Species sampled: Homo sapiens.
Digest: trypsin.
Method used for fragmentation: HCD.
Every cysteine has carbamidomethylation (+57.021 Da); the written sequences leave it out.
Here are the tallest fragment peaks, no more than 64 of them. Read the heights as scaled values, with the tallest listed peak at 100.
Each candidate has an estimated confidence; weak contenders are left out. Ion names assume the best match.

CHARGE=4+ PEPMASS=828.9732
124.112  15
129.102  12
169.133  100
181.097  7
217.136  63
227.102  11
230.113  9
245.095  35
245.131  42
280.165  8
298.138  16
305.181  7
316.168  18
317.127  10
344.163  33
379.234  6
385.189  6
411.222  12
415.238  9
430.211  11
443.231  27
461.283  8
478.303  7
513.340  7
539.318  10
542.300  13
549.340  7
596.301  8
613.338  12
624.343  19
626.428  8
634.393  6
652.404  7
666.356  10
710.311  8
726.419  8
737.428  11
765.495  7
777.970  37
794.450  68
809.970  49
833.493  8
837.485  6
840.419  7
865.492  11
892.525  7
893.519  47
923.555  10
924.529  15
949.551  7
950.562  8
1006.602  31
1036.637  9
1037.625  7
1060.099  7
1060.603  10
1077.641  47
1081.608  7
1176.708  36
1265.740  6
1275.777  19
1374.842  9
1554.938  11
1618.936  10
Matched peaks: y(3) 305.181, y(4) 461.283, y(5) 624.343, y(6) 737.428, y(7) 794.450, y(8) 893.519, y(9) 1006.602, y(10) 1077.641, y(10)^2+ 539.318, y(11) 1176.708, y(12) 1275.777, y(13) 1374.842, y(15) 1618.936, y(15)^2+ 809.970, y(17)^2+ 924.529, y(20)^2+ 1060.099, b(2) 245.131, b(3) 316.168, b(4) 430.211, b(8) 840.419, b(10) 1081.608, y(1)-H2O 129.102, y(10)-NH3 1060.603, y(15)-CH4SO 1554.938, y(15)-CH4SO^2+ 777.970, y(16)-NH3^2+ 865.492, y(17)-CH4SO^2+ 892.525, b(7)-NH3 710.311, a(2) 217.136, int PE 227.102, int TQ 230.113, int PM[+15.9949] 245.095, int PEA 298.138, int MAN 317.127, int PM[+15.9949]V 344.163, int PEAL 411.222, int PM[+15.9949]VV 443.231, int PM[+15.9949]VVV 542.300, int PM[+15.9949]VVVA 613.338, int PEALKI 652.404
Match: LMANPEALKILSAITQPM[+15.9949]VVVAIVGLYRTGK (confident)
Mods: oxidation on M18
Monoisotopic mass: 3311.8713 Da
Precursor mass error: -2.3 ppm
Matched intensity: 75%
Taxon: Homo sapiens
Precursor neutral mass: 3311.864 Da
Order not fixed by the main ion series: L1-M2, P5-L8, K9-I10, S12-I14, T15-Q16, P17-M18, T29-K31